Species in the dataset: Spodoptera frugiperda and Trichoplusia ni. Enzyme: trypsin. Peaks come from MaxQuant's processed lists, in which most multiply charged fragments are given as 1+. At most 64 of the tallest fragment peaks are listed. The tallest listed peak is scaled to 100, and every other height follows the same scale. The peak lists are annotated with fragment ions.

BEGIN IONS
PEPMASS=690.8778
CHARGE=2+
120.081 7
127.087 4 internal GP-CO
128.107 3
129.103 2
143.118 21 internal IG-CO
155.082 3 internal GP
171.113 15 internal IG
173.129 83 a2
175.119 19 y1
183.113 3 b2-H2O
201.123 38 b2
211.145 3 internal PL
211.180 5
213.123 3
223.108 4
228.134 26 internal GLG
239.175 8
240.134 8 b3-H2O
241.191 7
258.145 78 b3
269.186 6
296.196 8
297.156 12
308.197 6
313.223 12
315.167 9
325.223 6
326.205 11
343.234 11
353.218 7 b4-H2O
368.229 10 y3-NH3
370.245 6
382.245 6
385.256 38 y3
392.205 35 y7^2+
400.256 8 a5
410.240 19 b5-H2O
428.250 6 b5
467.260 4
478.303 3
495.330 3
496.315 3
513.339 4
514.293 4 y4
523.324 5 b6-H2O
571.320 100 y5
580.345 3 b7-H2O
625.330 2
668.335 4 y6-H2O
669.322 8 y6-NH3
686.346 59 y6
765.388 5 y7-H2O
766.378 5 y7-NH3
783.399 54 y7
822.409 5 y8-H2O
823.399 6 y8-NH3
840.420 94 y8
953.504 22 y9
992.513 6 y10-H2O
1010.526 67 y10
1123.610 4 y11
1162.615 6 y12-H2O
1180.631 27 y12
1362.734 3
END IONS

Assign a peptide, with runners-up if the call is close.
SIGLGLGPN(+0.98)GEPLR (confidence 99%)

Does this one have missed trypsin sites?
No.

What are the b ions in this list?
b2, b3 and b5.

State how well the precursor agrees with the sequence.
The mass error is +0.1 ppm, as the calculated m/z is 690.8777.